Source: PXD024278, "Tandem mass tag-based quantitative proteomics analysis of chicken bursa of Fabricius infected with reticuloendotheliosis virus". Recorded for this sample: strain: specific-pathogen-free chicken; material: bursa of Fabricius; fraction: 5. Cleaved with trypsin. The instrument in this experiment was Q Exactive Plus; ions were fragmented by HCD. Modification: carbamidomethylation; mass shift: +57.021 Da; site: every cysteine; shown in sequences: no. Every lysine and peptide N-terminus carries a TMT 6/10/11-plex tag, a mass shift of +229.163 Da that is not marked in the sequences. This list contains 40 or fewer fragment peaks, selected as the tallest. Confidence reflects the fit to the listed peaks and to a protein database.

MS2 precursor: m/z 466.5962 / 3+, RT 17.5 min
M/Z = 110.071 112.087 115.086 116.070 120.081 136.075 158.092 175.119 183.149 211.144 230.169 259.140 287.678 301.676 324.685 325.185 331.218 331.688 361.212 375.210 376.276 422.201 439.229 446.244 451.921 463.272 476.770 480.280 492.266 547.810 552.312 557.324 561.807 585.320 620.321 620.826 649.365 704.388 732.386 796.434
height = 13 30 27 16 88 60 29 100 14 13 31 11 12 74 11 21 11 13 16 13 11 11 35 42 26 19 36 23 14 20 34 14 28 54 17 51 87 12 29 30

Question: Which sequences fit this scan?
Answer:
  TDRFPLYTR, 99%

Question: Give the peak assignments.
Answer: y1 at 175.119, immonium F at 120.081, y5 at 649.365, b3²⁺ at 301.676, immonium Y at 136.075, b3-NH3 at 585.320, b2 at 446.244, y7²⁺ at 476.770, y3 at 439.229, y4 at 552.312, intact tag at 230.169, immonium R-NH3 at 112.087, y6 at 796.434, y1-NH3 at 158.092, b4-NH3 at 732.386, b7²⁺ at 561.807, b6²⁺ at 480.280, y5²⁺ at 325.185, internal PL-CO at 183.149, internal PL at 211.144, b4²⁺ at 375.210, y2-NH3 at 259.140, y3-NH3 at 422.201, b1 at 331.218

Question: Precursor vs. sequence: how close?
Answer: Error in ppm: +0.1 (calculated m/z 466.5961).

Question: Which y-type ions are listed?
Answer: y1, y3, y4, y5, y6 and y7.